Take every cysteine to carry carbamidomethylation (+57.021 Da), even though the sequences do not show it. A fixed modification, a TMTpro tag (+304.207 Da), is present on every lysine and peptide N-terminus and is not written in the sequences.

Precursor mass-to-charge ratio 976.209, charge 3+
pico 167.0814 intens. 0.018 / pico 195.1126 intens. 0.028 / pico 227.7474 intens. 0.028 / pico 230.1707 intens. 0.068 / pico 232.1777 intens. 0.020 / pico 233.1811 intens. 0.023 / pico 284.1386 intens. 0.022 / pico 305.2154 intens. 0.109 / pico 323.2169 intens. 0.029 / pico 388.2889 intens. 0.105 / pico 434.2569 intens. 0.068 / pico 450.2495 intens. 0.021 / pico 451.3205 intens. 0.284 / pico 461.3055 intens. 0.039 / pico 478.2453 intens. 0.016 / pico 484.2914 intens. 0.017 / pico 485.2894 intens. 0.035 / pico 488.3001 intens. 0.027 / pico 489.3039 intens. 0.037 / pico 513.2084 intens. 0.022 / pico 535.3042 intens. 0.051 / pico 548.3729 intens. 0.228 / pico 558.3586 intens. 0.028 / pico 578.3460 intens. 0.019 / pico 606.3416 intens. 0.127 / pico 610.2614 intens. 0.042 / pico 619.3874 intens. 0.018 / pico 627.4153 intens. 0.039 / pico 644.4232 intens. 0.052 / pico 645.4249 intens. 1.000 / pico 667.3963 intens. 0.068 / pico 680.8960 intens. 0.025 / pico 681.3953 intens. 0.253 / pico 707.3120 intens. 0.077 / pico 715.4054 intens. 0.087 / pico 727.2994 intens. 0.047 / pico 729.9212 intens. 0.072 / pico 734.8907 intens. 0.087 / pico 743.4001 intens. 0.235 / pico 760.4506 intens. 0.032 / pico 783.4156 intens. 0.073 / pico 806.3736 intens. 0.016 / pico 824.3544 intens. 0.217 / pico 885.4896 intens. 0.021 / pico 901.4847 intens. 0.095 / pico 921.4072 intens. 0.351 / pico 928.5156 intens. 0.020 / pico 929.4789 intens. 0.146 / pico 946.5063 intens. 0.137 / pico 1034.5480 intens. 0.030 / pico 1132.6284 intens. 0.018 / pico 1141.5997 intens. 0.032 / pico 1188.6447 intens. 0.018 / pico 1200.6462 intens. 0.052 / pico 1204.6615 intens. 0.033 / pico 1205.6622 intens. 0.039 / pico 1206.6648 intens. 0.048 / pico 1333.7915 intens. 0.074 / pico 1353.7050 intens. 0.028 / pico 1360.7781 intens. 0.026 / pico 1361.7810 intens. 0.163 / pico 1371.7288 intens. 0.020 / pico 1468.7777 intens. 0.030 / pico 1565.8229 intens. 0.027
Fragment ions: 451.3205 = y1; 548.3729 = y2; 645.4249 = y3; 323.2169 = y3(2+); 760.4506 = y4; 1371.7288 = y9; 1468.7777 = y10; 734.8907 = y10(2+); 1565.8229 = y11; 783.4156 = y11(2+); 434.2569 = b1; 535.3042 = b2; 606.3416 = b3; 743.4001 = b4; 929.4789 = b5; 1361.7810 = b6; 681.3953 = b6(2+); 729.9212 = b7(2+); 1034.5480 = b12(2+); 1141.5997 = b14(2+); 627.4153 = y3-H2O; 1353.7050 = y9-H2O; 578.3460 = a3; 715.4054 = a4; 901.4847 = a5; 1333.7915 = a6; 195.1126 = internal PP; 284.1386 = internal PW; 478.2453 = internal PPPW; 513.2084 = internal PWND; 610.2614 = internal PPWND; 619.3874 = internal WK; 707.3120 = internal PPPWND; 727.2994 = internal PWNDVD; 305.2154 = whole tag
ID: ETAHWKPPPWNDVDPPK [0.99]
Formula: C118[13C]21H207N27[15N]6O35
Calculated mass: 2925.5959 Da
Explained intensity: 70%
Backbone bonds with an ion: 13 of 16
From protein: NADH dehydrogenase [ubiquinone] iron-sulfur protein 2, mitochondrial (NDUFS2, O75306)
Protein positions: 57-73
Neutral mass: 2925.605 Da

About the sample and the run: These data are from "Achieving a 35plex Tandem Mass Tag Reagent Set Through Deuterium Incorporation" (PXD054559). Sample origin: Homo sapiens. Recorded for this sample: material: cells. Digest: trypsin. Precursor fragmentation: HCD.